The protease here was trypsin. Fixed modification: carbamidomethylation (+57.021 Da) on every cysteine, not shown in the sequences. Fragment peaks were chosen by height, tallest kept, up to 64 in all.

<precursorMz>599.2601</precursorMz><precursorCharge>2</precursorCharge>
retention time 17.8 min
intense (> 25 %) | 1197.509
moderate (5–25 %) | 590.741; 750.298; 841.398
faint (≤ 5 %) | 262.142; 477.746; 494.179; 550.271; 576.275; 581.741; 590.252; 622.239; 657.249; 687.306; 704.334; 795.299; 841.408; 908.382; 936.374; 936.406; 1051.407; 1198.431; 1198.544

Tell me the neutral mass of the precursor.
Result 1196.506 Da; calc: (m/z − 1.00728) × 2.

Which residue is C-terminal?
K = lysine.

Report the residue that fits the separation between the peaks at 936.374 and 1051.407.
The spacing comes out at 115.033. That corresponds to aspartate (D), residue mass 115.027.

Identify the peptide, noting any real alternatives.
{"Y(+79.97)LHQQWDK": 0.99}

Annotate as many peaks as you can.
{"262.142": "y2+", "576.275": "y4+", "704.334": "y5+", "841.398": "y6+", "477.746": "y7++", "494.179": "b3+", "622.239": "b4+", "750.298": "b5+", "936.374": "b6+", "1051.407": "b7+", "687.306": "y5-NH3+", "908.382": "a6+", "550.271": "precursor-H3PO4++", "590.252": "precursor-H2O++", "590.741": "precursor-NH3++", "1197.509": "precursor+"}

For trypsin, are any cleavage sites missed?
Missed cleavages: none.